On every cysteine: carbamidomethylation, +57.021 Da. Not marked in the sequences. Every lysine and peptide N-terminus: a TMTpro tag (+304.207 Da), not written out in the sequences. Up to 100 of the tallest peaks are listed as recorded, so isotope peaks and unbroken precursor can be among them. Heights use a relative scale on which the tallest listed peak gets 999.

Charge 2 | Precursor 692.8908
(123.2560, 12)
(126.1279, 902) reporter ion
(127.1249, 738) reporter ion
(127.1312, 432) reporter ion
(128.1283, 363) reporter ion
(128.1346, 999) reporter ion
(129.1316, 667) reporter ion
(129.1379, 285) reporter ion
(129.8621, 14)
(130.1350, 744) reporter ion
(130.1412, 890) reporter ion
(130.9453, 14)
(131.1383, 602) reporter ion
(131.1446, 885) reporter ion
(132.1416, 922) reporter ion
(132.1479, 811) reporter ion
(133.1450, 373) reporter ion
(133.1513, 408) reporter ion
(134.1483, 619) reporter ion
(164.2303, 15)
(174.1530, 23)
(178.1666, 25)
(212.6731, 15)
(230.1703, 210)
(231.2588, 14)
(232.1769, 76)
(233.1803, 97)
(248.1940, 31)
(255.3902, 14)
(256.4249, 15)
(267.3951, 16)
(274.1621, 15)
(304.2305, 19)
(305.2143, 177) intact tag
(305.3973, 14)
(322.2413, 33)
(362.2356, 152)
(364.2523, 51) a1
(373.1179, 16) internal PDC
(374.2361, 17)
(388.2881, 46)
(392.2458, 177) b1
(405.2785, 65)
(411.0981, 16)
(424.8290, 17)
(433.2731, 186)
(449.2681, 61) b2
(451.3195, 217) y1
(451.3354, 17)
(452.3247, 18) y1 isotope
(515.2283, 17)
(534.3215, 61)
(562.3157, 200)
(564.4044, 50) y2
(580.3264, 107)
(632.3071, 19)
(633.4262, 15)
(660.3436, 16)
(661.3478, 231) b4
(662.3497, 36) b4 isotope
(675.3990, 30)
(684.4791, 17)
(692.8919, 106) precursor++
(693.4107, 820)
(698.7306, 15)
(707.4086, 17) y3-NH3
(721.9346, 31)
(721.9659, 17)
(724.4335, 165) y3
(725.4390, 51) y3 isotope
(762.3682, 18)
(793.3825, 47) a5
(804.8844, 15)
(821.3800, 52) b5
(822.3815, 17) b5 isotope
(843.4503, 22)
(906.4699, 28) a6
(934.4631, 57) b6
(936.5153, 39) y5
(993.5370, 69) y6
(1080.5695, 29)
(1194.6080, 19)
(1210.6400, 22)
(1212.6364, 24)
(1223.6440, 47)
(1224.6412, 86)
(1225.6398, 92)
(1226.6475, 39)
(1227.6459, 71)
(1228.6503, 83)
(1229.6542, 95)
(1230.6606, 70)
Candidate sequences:
  SGPDCLK 0.90
Modifications: only the fixed ones
Formula: C47[13C]14H103N11[15N]4O18S
Monoisotopic mass: 1383.7677 Da
Mass error: -0.5 ppm
Intensity explained: 79%
Bonds covered: 5 of 6
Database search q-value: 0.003
From protein: Vacuolar protein sorting 13 homolog C (Vps13c, A0A8I5ZMR7)
Location: 1885-1891
Organism: Rattus norvegicus

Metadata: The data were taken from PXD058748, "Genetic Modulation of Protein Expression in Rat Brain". Taxonomy: Rattus norvegicus. The sample: material: whole brain. Digestion of the proteins employed trypsin. MS instrument: Orbitrap Fusion | fragmentation: HCD.